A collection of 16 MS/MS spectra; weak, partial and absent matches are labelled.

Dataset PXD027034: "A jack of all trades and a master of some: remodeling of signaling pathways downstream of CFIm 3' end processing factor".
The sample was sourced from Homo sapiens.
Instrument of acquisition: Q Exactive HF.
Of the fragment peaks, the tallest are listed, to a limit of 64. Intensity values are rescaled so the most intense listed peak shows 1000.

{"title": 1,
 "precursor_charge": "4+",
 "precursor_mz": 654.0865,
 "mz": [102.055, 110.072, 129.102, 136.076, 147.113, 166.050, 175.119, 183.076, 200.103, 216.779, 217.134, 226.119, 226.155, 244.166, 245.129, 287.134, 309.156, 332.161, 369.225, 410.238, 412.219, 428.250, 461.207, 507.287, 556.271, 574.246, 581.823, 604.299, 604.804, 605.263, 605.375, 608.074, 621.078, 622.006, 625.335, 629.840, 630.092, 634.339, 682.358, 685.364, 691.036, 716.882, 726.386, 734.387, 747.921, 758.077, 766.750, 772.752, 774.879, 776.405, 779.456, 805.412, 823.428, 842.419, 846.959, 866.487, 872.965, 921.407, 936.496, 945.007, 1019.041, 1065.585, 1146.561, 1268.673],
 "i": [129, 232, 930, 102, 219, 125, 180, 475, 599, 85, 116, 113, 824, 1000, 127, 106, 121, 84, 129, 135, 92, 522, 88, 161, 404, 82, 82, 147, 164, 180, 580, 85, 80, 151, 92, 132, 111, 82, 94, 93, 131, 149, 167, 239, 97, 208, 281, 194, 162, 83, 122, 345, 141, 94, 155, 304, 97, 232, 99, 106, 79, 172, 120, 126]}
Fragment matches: none
Ranked matches: unknown

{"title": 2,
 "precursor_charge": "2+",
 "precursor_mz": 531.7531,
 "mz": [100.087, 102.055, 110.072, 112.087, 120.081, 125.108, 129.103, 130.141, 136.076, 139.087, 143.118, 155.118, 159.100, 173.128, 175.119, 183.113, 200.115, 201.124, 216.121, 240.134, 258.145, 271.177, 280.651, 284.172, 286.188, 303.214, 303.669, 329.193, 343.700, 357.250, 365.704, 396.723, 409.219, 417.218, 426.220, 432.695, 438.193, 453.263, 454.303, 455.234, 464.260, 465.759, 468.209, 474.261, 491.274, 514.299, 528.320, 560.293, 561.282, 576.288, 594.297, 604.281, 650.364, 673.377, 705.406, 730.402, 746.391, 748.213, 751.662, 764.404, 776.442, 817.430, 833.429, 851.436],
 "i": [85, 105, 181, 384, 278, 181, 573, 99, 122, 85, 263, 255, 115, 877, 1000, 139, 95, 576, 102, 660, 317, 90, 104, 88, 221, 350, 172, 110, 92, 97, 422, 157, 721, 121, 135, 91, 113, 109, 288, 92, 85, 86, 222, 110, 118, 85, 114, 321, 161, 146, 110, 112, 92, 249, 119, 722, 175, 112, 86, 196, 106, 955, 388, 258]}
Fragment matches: none
Ranked matches: no confident match

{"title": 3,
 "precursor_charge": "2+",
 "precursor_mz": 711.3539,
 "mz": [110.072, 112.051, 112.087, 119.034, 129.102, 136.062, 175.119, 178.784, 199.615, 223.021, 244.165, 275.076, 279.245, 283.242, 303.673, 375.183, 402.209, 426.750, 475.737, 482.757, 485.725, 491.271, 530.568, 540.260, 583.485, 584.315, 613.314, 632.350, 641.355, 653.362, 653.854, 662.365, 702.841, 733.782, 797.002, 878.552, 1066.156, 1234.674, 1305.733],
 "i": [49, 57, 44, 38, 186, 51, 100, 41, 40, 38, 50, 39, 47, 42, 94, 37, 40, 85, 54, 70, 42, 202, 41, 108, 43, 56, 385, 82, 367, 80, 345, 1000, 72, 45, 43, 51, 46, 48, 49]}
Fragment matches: none
Ranked matches: no reliable match

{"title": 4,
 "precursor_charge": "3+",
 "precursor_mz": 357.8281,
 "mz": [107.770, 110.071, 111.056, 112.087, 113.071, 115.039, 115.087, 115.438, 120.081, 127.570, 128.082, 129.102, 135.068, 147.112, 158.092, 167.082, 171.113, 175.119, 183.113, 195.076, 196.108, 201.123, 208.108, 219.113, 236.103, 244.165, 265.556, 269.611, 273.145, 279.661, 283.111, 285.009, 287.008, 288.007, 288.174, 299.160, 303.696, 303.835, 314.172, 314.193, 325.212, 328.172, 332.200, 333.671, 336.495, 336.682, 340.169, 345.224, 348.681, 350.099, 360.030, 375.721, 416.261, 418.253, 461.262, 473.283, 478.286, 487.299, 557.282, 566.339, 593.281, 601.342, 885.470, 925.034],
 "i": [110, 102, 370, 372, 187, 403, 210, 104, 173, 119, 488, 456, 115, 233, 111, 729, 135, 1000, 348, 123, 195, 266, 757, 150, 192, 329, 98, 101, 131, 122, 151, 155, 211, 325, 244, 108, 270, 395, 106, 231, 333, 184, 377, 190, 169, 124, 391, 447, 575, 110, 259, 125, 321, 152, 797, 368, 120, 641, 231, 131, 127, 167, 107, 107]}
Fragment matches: none
Ranked matches: unassigned

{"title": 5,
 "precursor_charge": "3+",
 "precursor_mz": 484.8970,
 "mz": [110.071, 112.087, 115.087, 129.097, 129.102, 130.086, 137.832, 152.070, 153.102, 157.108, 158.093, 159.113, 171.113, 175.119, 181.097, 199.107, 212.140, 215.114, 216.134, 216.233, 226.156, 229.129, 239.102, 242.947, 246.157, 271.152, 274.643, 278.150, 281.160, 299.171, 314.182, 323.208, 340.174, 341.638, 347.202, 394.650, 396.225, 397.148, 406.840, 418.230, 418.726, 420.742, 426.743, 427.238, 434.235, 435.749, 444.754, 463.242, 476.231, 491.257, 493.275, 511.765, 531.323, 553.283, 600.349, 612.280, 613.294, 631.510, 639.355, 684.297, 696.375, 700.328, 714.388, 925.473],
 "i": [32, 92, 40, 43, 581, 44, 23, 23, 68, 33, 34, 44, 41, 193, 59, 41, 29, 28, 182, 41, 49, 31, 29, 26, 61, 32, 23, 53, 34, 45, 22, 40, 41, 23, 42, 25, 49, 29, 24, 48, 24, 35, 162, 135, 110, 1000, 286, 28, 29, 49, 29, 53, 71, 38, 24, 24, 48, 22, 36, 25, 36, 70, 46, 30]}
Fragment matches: none
Ranked matches: no confident match

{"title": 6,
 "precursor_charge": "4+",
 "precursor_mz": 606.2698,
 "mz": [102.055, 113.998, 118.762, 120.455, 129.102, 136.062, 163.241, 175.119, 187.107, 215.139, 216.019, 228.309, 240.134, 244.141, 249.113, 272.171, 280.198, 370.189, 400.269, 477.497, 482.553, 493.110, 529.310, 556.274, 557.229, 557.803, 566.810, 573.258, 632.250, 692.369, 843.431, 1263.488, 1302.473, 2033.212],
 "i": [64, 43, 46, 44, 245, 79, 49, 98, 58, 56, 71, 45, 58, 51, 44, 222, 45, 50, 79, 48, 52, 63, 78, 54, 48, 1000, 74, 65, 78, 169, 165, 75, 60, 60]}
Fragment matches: none
Ranked matches: none found

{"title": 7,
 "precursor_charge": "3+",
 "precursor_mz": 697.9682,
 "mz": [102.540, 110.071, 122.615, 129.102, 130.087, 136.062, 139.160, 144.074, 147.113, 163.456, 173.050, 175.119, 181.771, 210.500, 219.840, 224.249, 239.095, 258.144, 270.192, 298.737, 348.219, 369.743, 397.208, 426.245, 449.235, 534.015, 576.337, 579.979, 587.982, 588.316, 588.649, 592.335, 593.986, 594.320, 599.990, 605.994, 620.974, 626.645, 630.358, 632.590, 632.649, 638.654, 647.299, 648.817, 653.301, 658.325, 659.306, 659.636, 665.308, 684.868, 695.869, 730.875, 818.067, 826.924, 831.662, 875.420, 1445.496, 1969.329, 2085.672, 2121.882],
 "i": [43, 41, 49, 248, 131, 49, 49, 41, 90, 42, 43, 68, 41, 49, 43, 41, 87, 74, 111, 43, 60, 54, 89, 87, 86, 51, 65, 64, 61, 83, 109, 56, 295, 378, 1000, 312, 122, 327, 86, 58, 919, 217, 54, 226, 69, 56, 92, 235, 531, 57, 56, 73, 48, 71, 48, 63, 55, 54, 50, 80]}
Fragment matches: none
Ranked matches: unidentified

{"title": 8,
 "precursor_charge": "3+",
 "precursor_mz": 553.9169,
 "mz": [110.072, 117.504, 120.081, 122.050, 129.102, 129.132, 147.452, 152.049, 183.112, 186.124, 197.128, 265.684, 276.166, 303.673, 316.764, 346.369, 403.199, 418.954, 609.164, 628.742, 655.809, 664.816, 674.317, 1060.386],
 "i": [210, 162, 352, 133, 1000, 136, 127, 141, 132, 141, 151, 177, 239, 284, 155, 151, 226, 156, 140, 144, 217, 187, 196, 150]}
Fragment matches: none
Ranked matches: unidentified

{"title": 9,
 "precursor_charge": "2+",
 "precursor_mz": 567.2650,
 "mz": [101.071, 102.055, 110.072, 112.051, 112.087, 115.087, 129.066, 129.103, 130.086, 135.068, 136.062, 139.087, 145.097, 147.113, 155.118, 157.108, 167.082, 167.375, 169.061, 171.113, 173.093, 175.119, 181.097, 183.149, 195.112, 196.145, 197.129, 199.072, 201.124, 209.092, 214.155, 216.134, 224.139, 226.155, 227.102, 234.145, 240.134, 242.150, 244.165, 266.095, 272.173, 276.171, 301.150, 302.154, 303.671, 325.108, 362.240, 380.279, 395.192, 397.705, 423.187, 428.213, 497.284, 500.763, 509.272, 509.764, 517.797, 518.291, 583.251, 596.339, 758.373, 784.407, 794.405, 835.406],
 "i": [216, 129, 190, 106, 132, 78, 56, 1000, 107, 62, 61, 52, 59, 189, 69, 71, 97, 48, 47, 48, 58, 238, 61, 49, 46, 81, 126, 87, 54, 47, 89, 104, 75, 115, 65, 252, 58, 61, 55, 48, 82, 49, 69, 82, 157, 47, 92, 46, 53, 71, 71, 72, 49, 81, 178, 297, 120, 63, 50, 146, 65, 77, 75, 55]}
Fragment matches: y1 +K at 147.113 | y2 +S at 234.145 | y3 +K at 362.240 | y5 +SF at 596.339 | b2 +QL at 242.150 | y1-H2O at 129.103 | y1-NH3 at 130.086 | y2-H2O at 216.134 | y7-H3PO4 at 794.405 | y7-H3PO4^2 at 397.705 | b2-H2O at 224.139 | a1 at 101.071 | a2 at 214.155 | E immonium at 102.055
Ranked matches:
#1 QLS[+79.9663]ESFKSK (confidence 95%)
#2 QLSES[+79.9663]FKSK (confidence 5%)
The site of the modification is ambiguous.
Elemental formula: C46H77N12O19P | Error: -1.0 ppm | Share of listed intensity explained: 39% | Protein match: FACT complex subunit SSRP1 (SSRP1, Q08945) | Residues: 655-663 | Order not shown by the fragments: Q1-L2, S3-E4, S5-F6

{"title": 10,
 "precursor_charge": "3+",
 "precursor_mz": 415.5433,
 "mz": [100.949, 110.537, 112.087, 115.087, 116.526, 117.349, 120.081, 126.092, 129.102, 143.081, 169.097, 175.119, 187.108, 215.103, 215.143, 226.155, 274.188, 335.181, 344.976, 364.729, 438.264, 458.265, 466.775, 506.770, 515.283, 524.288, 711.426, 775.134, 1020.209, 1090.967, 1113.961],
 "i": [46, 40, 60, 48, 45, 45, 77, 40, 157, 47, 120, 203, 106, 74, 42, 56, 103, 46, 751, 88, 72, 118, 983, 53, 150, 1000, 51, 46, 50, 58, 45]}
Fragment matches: y1 +R at 175.119 | y2 +V at 274.188 | b2 +VD at 215.103 | y6-H3PO4^2 at 364.729 | y7-H3PO4^2 at 438.264 | y8-H3PO4^2 at 466.775 | y8-H2O^2 at 506.770 | y9-H3PO4^2 at 524.288 | a2 at 187.108 | R-NH3 immonium at 112.087 | F immonium at 120.081
Ranked matches:
#1 VDGFTRKS[+79.9663]VR (confidence 60%)
#2 VDGFT[+79.9663]RKSVR (confidence 40%)
The site of the modification is ambiguous.
Protein match: Serine/threonine-protein phosphatase 2A 56 kDa regulatory subunit alpha isoform (PPP2R5A, Q15172) | Residues: 21-30

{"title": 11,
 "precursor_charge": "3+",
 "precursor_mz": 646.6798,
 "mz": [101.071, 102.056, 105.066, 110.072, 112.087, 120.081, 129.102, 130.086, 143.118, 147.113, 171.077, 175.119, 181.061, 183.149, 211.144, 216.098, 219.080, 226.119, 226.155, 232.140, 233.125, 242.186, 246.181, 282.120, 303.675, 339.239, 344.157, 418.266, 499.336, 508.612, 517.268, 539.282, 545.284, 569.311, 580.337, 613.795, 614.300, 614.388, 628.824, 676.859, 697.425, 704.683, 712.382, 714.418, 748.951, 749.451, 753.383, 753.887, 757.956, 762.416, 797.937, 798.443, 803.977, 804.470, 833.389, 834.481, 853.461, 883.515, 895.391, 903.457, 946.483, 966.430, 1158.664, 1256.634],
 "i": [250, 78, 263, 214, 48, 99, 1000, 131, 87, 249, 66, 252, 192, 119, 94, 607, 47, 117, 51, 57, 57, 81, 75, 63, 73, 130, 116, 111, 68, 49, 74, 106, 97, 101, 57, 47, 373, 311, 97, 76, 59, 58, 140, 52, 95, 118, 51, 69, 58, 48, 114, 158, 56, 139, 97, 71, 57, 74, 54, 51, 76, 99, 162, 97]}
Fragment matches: y1 +K at 147.113 | y2 +V at 246.181 | y4 +AT at 418.266 | y6 +PV at 614.388 | y11 at 1256.634 | y11^2 at 628.824 | y14^2 +PLK at 797.937 | b2 +SQ at 216.098 | b3 +Q at 344.157 | y1-H2O at 129.102 | y1-NH3 at 130.086 | y7-H3PO4 at 697.425 | y8-H3PO4 at 834.481 | y11-H3PO4 at 1158.664 | y14-H3PO4^2 at 748.951 | y15-NH3^2 at 853.461 | b7-NH3 at 762.416 | internal PLK at 339.239 | Q immonium at 101.071 | H immonium at 110.072 | y14-H3PO4^2 M+1 at 749.451 | y14^2 M+1 at 798.443
Ranked matches:
#1 SQQPLKPQVHT[+79.9663]PVATVK (confidence 99%)
Elemental formula: C83H141N24O27P | Error: +2.1 ppm | Share of listed intensity explained: 52% | Protein match: SCY1-like protein 2 (SCYL2, Q6P3W7) | Residues: 698-714 | Order not shown by the fragments: S1-Q2, P4-K6, P7-T11, P12-V13, A14-T15

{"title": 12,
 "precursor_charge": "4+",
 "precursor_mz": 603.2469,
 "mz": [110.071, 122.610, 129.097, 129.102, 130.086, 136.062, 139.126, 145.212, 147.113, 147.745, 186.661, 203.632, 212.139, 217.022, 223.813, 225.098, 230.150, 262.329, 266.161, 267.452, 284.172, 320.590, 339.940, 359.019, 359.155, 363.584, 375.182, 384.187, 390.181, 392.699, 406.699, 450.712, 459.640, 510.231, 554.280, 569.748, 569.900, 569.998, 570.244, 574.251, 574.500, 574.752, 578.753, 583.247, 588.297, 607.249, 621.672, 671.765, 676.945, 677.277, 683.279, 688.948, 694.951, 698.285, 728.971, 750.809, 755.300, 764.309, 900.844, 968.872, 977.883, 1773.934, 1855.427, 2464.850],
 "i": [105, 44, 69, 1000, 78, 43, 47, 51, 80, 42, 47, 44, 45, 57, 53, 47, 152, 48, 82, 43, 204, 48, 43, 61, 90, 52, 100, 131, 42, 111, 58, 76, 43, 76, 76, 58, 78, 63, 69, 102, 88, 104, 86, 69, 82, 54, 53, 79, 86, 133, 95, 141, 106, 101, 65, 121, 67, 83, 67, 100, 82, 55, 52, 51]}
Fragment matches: y1 +K at 147.113 | y2 +H at 284.172 | y7^2 at 450.712 | b2 +TK at 230.150 | b5 +KDD at 588.297 | b7^2 +SH at 406.699 | b19^3 at 755.300 | y1-H2O at 129.102 | y1-NH3 at 130.086 | y2-H2O at 266.161 | y4-H2O at 510.231 | y6-H2O^2 at 384.187 | y10-H3PO4^2 at 607.249 | y11-H3PO4^2 at 671.765 | y13-H3PO4^2 at 750.809 | y17-H3PO4^2 at 977.883 | b2-H2O at 212.139 | b14-H3PO4^2 at 764.309 | precursor-H3PO4^4 at 578.753 | internal KDD at 359.155 | H immonium at 110.071
Ranked matches:
#1 TKKDDSHSAEDS[+79.9663]EDEKEDHK (confidence 95%)
Elemental formula: C92H145N28O46P | Error: -0.8 ppm | Share of listed intensity explained: 49% | Protein match: Nuclear ubiquitous casein and cyclin-dependent kinase substrate 1 (NUCKS1, Q9H1E3) | Residues: 68-87 | Order not shown by the fragments: T1-K2, K3-D5, S6-H7, S8-E13, D14-D18

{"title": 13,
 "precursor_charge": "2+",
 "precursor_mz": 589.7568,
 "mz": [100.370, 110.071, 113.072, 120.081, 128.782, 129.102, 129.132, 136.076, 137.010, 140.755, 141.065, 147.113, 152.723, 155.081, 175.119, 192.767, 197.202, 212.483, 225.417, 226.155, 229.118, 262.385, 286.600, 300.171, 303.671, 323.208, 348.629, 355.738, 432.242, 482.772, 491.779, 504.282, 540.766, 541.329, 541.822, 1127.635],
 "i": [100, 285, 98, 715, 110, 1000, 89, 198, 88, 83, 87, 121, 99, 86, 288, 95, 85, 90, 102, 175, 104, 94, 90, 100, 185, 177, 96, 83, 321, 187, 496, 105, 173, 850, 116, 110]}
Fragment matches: none
Ranked matches: unassigned

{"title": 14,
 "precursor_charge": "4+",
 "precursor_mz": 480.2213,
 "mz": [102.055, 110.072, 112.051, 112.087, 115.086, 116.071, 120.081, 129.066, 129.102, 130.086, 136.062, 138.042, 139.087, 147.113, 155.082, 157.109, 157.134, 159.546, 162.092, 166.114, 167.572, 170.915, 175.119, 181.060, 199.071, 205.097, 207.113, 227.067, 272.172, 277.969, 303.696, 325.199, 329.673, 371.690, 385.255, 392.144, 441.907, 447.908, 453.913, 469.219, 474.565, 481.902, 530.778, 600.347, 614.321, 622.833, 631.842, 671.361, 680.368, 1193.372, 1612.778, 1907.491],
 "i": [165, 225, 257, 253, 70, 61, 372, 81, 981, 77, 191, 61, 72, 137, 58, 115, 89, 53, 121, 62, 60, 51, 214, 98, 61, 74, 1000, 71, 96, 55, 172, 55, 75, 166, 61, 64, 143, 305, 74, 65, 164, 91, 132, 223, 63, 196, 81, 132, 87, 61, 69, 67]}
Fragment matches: none
Ranked matches: unidentified

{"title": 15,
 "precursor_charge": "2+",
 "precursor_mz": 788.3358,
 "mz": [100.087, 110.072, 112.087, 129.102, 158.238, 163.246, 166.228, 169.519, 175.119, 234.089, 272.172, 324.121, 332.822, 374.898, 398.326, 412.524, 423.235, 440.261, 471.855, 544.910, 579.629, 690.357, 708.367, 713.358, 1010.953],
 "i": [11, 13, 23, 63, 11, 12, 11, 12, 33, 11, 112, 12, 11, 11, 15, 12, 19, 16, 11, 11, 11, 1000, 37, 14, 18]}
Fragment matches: none
Ranked matches: no reliable match

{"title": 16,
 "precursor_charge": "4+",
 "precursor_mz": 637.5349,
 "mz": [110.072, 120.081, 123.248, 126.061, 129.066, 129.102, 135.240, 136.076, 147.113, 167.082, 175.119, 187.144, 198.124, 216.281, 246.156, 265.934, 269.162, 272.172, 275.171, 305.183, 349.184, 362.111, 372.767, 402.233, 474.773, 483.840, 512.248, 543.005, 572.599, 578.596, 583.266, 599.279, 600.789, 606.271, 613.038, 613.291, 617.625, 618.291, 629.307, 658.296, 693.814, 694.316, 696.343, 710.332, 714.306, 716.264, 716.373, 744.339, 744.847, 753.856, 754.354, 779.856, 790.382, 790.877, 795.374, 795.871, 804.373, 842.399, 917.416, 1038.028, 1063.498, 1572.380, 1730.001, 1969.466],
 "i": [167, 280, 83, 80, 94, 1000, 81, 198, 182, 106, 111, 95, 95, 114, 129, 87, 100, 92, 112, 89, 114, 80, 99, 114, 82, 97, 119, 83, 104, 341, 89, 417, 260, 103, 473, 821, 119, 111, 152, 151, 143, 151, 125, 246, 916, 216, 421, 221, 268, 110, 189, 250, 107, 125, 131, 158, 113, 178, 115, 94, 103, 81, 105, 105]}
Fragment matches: none
Ranked matches: no reliable match